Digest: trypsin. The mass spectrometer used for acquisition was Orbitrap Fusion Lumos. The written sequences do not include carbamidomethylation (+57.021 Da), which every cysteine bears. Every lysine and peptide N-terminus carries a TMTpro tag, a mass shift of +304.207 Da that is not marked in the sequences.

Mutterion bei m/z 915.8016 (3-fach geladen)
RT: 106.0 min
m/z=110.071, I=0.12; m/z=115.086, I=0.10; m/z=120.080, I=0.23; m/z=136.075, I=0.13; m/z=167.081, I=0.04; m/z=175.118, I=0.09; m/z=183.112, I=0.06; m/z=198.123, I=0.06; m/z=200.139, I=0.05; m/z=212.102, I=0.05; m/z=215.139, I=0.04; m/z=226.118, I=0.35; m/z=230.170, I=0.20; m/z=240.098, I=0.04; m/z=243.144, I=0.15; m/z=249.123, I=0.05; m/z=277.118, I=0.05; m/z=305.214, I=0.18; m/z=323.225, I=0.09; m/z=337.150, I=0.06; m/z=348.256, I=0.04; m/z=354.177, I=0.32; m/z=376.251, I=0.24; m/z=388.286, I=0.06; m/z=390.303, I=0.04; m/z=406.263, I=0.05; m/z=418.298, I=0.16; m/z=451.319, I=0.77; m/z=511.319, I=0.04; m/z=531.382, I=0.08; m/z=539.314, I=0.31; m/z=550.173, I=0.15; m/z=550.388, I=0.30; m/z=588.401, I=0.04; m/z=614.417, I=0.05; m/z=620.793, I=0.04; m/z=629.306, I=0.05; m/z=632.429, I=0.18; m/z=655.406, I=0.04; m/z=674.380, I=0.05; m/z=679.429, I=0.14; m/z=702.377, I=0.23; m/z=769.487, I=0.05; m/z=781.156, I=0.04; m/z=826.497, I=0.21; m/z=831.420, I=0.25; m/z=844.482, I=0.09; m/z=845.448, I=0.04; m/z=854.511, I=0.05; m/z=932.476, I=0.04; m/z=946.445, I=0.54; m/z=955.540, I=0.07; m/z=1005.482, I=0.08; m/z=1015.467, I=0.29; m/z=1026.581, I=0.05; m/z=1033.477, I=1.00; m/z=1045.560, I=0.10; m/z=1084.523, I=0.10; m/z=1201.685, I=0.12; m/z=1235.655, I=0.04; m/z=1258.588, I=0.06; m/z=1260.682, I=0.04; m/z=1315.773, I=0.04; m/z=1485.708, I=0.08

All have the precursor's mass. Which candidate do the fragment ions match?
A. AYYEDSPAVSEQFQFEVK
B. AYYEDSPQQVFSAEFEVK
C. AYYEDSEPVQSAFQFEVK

B (AYYEDSPQQVFSAEFEVK). Matches among the b and y ions: 10 for A, 15 for B and 10 for C.

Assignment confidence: firm
Peak annotations:
451.32,y1
550.39,y2
679.43,y3
826.50,y4
955.54,y5
1026.58,y6
1260.68,y8
376.25,b1
539.31,b2
702.38,b3
831.42,b4
946.45,b5
1033.48,b6
1258.59,b8
1485.71,b10
1015.47,b6-H2O
348.26,a1
511.32,a2
674.38,a3
1005.48,a6
198.12,internal-PQ-CO
226.12,internal-PQ
249.12,internal-EF-CO
277.12,internal-EF
354.18,internal-PQQ
120.08,F immonium
136.08,Y immonium
305.21,cleaved tag